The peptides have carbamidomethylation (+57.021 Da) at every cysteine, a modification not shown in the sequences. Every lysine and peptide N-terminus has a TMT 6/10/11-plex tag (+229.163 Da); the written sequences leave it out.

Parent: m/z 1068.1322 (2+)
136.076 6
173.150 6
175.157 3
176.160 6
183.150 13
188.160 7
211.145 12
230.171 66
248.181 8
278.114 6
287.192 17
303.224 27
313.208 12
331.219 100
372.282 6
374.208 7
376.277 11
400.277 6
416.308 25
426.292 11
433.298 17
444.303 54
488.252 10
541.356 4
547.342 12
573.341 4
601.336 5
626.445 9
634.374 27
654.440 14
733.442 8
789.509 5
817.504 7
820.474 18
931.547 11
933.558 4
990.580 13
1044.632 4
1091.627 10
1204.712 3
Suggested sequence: TIPLYNLTGLSVSNGK
Confidence: 99%
PTMs: only the fixed ones | Precursor mass error: +4.4 ppm | Share of listed intensity explained: 87% | Bond coverage: 15 of 15 | From protein: Unconventional myosin-Id (Myo1d, Q5SYD0) | Position in protein: 898-913 | Species: Mus musculus | Measured neutral mass: 2134.250 Da | Order not fixed by the main ion series: none
What each peak is:
136.076 6 imm Y
173.150 6 unknown
175.157 3 unknown
176.160 6 unknown
183.150 13 IP-CO internal
188.160 7 unknown
211.145 12 IP internal
230.171 66 tag ion
248.181 8 unknown
278.114 6 YN internal
287.192 17 unknown
303.224 27 a1
313.208 12 unknown
331.219 100 b1
372.282 6 unknown
374.208 7 PLY internal
376.277 11 y1
400.277 6 unknown
416.308 25 a2
426.292 11 b2-H2O
433.298 17 y2
444.303 54 b2
488.252 10 PLYN internal
541.356 4 b3
547.342 12 y3
573.341 4 unknown
601.336 5 PLYNL internal
626.445 9 a4
634.374 27 y4
654.440 14 b4
733.442 8 y5
789.509 5 a5
817.504 7 b5
820.474 18 y6
931.547 11 b6
933.558 4 y7
990.580 13 y8
1044.632 4 b7
1091.627 10 y9
1204.712 3 y10

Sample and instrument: This one is from Mus musculus. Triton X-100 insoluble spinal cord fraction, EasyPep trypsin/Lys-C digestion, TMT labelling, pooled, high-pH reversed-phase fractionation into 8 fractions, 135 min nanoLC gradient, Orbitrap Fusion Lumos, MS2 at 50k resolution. The sample: material: spinal cord, Triton X-100 insoluble fraction; extract: 0.5% Triton X-100 insoluble fraction. Proteolytic enzyme: trypsin. The mass spectrometer was Orbitrap Fusion Lumos.